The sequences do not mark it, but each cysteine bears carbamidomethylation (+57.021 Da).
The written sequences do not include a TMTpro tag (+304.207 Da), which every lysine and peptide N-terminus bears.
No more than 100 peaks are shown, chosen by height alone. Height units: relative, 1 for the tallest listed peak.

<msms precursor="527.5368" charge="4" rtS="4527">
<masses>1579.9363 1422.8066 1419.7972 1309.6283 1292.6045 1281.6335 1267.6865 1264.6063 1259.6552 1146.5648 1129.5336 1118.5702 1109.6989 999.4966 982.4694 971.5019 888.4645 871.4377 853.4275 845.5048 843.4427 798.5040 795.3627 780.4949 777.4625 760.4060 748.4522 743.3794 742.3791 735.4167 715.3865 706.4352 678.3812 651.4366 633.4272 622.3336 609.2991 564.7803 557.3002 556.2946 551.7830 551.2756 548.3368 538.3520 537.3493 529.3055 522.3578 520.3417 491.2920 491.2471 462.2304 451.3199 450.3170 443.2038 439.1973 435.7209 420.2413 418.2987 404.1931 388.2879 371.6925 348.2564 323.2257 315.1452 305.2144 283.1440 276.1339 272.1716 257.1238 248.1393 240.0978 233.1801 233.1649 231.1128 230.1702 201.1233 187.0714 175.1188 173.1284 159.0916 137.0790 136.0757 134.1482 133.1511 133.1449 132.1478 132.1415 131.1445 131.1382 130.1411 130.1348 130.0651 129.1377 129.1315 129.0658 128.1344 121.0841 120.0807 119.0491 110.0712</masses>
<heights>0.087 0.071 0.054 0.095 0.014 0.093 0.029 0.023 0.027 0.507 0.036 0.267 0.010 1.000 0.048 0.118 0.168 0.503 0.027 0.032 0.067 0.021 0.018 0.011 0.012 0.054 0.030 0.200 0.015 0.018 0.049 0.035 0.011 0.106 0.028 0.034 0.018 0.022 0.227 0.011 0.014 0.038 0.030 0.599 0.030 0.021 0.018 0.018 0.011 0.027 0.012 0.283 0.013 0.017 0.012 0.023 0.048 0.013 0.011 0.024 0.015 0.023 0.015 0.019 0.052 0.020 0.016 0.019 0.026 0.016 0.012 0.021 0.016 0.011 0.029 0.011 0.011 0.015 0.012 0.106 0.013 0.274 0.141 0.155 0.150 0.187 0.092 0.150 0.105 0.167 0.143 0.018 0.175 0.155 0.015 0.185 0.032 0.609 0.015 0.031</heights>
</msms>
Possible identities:
  DHWQQFYFLSK (99%)
Theoretical neutral mass: 2106.1184 Da
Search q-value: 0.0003
Protein's organism: Rattus norvegicus
Assigned peaks: 999.4966: b5, 120.0807: imm. F, 538.3520: y2, 1146.5648: b6, 871.4377: b4, 451.3199: y1, 136.0757: imm. Y, 1118.5702: a6, 557.3002: b2, 743.3794: b3, 132.1478: reporter ion, 128.1344: reporter ion, 129.1377: reporter ion, 130.1411: reporter ion, 129.1315: reporter ion, 133.1511: reporter ion, 133.1449: reporter ion, 131.1445: reporter ion, 130.1348: reporter ion, 134.1482: reporter ion, 971.5019: a5, 159.0916: imm. W, 651.4366: y3, 131.1382: reporter ion, 1309.6283: b7, 1281.6335: a7, 132.1415: reporter ion, 843.4427: a4, 305.2144: intact tag, 715.3865: a3, 420.2413: b1, 982.4694: b5-NH3, 1129.5336: b6-NH3, 121.0841: imm. F isotope, 110.0712: imm. H, 633.4272: y3-H2O, 853.4275: b4-H2O, 491.2471: b5-H2O²⁺, 257.1238: int QQ, 564.7803: b6-H2O²⁺, 529.3055: a2, 798.5040: y4, 315.1452: int WQ, 520.3417: y2-H2O, 443.2038: int WQQ, 276.1339: int QF, 248.1393: int QF-CO, 1292.6045: b7-NH3, 137.0790: imm. Y isotope, 173.1284: int LS-CO, 439.1973: int QFY, 780.4949: y4-H2O, 404.1931: int QQF, 201.1233: int LS

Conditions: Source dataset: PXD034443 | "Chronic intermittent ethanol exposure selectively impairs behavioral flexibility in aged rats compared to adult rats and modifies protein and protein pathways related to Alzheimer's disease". The sample is from Rattus norvegicus. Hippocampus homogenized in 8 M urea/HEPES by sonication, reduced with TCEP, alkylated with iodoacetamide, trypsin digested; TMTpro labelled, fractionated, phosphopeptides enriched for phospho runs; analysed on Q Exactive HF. Experimental condition: material: hippocampus; time: aged (70 weeks old at start); tmt mix: ethanol gavage and water gavage rats; fraction: 15. Protease: trypsin. Which instrument? Q Exactive HF.